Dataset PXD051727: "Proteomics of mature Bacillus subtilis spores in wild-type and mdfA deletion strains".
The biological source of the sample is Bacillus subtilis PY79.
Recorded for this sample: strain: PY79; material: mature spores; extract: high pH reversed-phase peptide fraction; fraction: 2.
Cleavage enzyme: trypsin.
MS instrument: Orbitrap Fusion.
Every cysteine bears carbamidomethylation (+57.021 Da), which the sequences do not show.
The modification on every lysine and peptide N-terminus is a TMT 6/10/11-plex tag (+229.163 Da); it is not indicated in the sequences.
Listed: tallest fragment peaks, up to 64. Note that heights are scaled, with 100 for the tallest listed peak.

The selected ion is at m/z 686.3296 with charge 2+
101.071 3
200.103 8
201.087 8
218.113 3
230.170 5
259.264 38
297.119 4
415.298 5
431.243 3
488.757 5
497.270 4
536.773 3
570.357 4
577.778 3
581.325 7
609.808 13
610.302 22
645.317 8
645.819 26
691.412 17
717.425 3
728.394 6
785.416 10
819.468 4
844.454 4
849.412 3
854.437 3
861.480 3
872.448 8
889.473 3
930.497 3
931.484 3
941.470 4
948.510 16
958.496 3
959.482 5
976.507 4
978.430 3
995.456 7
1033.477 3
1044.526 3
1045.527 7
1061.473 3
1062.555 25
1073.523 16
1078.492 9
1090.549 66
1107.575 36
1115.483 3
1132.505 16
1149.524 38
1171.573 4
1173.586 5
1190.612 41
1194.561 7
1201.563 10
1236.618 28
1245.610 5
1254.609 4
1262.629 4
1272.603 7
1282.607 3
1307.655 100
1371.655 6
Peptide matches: {"M[Oxidation]REFGSSNQA": 0.90}
Theoretical neutral mass: 1370.6452 Da
Share of listed intensity explained: 19%
Cleavages seen: 3 of 9
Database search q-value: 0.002
From protein: Probable fructose-bisphosphate aldolase (fbaA, P13243)
Location: 276-285
Organism: Bacillus subtilis
Stretches of unproven order: R2-N8
Interpreted peaks: Q immonium 101.07; y2-H2O 200.10; y2-NH3 201.09; y2 218.11; tag ion 230.17; b8++ 577.78; b3-NH3 645.32; b5-NH3 849.41; b6-CH4SO 889.47; b7-CH4SO 976.51; y9-NH3 978.43; y9 995.46; b8-CH4SO 1090.55; a9 1254.61; b9 1282.61; parent 1371.66